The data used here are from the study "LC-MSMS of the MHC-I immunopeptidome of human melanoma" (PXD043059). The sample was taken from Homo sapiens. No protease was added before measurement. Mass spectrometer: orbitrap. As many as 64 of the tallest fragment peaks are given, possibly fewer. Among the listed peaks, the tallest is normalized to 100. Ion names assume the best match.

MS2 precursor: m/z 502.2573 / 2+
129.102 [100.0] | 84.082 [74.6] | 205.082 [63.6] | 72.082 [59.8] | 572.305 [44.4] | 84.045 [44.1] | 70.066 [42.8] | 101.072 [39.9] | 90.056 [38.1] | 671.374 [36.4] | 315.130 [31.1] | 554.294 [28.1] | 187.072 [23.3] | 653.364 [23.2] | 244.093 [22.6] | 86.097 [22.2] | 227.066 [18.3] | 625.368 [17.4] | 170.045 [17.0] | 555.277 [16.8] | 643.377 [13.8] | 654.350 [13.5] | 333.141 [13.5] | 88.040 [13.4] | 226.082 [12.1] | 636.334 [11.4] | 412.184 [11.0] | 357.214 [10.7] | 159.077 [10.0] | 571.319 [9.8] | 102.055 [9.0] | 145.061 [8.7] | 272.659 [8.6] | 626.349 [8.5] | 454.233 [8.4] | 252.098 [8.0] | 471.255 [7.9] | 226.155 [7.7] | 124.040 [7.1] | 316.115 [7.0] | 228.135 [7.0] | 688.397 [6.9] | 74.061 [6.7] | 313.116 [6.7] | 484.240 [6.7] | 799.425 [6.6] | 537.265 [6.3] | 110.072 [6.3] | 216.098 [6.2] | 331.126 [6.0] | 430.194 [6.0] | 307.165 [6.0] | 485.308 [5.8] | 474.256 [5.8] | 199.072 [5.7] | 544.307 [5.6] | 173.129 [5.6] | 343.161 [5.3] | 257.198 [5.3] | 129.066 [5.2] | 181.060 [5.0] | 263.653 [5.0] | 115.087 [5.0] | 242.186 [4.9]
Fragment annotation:
72.08  immonium V
74.06  immonium T
84.05  immonium Q-NH3
84.08  immonium K-NH3
86.10  immonium L/I
88.04  immonium D
90.06  y1
101.07  immonium Q
187.07  y2-H2O
205.08  y2
216.10  internal-NT
228.14  internal-VQ
242.19  b2
244.09  internal-QD
313.12  internal-DNT-H2O
315.13  y3-H2O
316.12  y3-NH3
331.13  internal-DNT
333.14  y3
343.16  internal-LDN
357.21  b3
430.19  internal-DNTV
454.23  b4-NH3
471.26  b4
544.31  a5
554.29  b5-H2O
555.28  b5-NH3
572.31  b5
643.38  a6
653.36  b6-H2O
654.35  b6-NH3
671.37  b6
799.43  b7
Proposed peptide: KLDNTVQDA
Match confidence: secure, 99%
Mods: none
Mass error: +1.8 ppm
Explained intensity: 65%
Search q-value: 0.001
Protein's organism: Homo sapiens
Order not shown by the fragments: K1-L2